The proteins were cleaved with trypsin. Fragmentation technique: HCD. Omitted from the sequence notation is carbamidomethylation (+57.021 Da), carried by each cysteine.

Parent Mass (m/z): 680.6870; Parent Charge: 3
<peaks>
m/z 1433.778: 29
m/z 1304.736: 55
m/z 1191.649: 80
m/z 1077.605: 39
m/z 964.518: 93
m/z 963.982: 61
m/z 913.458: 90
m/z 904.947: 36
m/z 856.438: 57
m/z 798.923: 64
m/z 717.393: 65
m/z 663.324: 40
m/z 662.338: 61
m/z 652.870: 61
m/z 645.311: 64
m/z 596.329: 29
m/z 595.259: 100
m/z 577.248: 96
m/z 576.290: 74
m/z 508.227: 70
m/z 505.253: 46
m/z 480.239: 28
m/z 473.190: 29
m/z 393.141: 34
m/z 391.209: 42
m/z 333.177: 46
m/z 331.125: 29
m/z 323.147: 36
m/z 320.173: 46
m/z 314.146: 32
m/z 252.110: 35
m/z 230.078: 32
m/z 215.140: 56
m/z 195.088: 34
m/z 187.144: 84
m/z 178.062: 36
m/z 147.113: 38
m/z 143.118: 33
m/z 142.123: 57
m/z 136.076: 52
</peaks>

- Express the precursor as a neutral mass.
  The value is 2039.039 Da, the product of (m/z − 1.00728) and 3.

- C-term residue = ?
  That is lysine (K).

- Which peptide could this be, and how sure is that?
  #1 LTNDYELNITNRLFGEK (prob. 99%)

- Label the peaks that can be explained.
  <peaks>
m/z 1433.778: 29 y12
m/z 1304.736: 55 y11
m/z 1191.649: 80 y10
m/z 1077.605: 39 y9
m/z 964.518: 93 y8
m/z 963.982: 61 y16^2
m/z 913.458: 90 y15^2
m/z 904.947: 36 y15-NH3^2
m/z 856.438: 57 y14^2
m/z 798.923: 64 y13^2
m/z 717.393: 65 y12^2
m/z 663.324: 40 ?
m/z 662.338: 61 ?
m/z 652.870: 61 y11^2
m/z 645.311: 64 ?
m/z 596.329: 29 y10^2
m/z 595.259: 100 ?
m/z 577.248: 96 ?
m/z 576.290: 74 ?
m/z 508.227: 70 ?
m/z 505.253: 46 ?
m/z 480.239: 28 ?
m/z 473.190: 29 ?
m/z 393.141: 34 internal-NDY
m/z 391.209: 42 ?
m/z 333.177: 46 y3
m/z 331.125: 29 internal-TND
m/z 323.147: 36 ?
m/z 320.173: 46 ?
m/z 314.146: 32 ?
m/z 252.110: 35 ?
m/z 230.078: 32 internal-ND
m/z 215.140: 56 b2
m/z 195.088: 34 ?
m/z 187.144: 84 a2
m/z 178.062: 36 ?
m/z 147.113: 38 y1
m/z 143.118: 33 ?
m/z 142.123: 57 ?
m/z 136.076: 52 immonium Y
</peaks>

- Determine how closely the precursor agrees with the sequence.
  Calc. m/z 680.6847, error +3.3 ppm.